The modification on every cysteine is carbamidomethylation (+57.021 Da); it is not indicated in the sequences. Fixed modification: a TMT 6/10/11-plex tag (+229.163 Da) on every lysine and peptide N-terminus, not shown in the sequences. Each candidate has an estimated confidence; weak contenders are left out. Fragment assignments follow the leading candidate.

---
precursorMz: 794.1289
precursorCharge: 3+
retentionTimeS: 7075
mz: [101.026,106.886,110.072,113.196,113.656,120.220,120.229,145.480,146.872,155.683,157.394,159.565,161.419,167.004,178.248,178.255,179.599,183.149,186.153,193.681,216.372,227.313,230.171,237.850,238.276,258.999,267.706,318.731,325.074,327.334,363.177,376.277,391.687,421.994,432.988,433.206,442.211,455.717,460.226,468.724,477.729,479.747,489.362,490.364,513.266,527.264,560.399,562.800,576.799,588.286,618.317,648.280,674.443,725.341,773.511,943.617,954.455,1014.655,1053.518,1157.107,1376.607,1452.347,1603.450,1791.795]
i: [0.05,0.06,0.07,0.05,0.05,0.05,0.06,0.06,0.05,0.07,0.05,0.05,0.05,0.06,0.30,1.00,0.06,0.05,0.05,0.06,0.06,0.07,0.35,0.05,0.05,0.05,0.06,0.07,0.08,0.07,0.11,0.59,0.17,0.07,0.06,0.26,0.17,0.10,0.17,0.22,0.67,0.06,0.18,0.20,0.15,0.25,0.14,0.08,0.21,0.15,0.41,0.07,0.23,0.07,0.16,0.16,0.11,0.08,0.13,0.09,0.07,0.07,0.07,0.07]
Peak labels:
| m/z | ion |
|---|---|
| 376.277 | y1 |
| 489.362 | y2 |
| 560.399 | y3 |
| 674.443 | y4 |
| 773.511 | y5 |
| 943.617 | y7 |
| 1014.655 | y8 |
| 460.226 | b2 |
| 588.286 | b3 |
| 725.341 | b4 |
| 363.177 | b4^2+ |
| 391.687 | b5^2+ |
| 442.211 | b6^2+ |
| 954.455 | b7 |
| 477.729 | b7^2+ |
| 1053.518 | b8 |
| 527.264 | b8^2+ |
| 576.799 | b9^2+ |
| 433.206 | b6-H2O^2+ |
| 468.724 | b7-H2O^2+ |
| 618.317 | b10-H2O^2+ |
| 110.072 | imm H |
| 230.171 | intact tag |
Candidate sequences:
#1 DDQHGTAVVTLAGLVNALK | 99%
Modifications: only the fixed ones
Molecular formula: C99[13C]8H180N26[15N]2O32
Theoretical neutral mass: 2379.3528 Da
Explained intensity: 56%
Cleavages seen: 15 of 18
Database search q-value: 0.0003
Protein: Malate dehydrogenase (Oxaloacetate-decarboxylating) (NADP(+)) (Dhaf_3085, B8G047)
Position in protein: 164-182
Organism: Desulfitobacterium hafniense
Neutral mass: 2379.365 Da
Specificity: one end was not made by the enzyme

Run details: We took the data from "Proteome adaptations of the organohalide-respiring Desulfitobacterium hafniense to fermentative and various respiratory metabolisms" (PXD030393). The biological source of the sample is Desulfitobacterium hafniense DCB-2. Sample details: strain: DCB-2; material: cells; extract: OFF-Gel peptide fraction; fraction: 05. Enzymatic digestion was performed using trypsin. For these measurements the instrument was Orbitrap Fusion Lumos and fragmentation was done by HCD.